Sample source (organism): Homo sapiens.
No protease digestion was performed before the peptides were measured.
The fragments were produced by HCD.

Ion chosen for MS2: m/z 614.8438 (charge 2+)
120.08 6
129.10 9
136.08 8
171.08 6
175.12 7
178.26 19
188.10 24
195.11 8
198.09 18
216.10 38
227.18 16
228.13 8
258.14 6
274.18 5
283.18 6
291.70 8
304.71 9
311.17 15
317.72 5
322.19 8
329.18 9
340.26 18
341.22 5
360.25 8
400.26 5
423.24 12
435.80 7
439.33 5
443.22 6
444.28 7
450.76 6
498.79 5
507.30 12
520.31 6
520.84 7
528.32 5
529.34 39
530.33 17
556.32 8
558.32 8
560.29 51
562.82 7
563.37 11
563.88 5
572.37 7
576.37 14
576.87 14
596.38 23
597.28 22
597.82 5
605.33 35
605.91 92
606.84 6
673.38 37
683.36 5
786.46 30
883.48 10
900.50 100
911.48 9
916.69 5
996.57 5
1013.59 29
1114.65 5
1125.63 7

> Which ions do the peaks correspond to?
175.12 -> y1; 322.19 -> y2; 423.24 -> y3; 560.29 -> y4; 673.38 -> y5; 786.46 -> y6; 900.50 -> y7; 450.76 -> y7++; 1013.59 -> y8; 507.30 -> y8++; 1114.65 -> y9; 216.10 -> b2; 329.18 -> b3; 443.22 -> b4; 556.32 -> b5; 883.48 -> y7-NH3; 996.57 -> y8-NH3; 498.79 -> y8-NH3++; 198.09 -> b2-H2O; 311.17 -> b3-H2O; 188.10 -> a2; 227.18 -> int LI; 228.13 -> int IN; 341.22 -> int INL; 120.08 -> immonium F

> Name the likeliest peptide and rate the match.
1. NTINLIHTFR - 99%

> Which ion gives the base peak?
That's y7 at m/z 900.50, in other words the last 7 residues (NLIHTFR), charge 1+.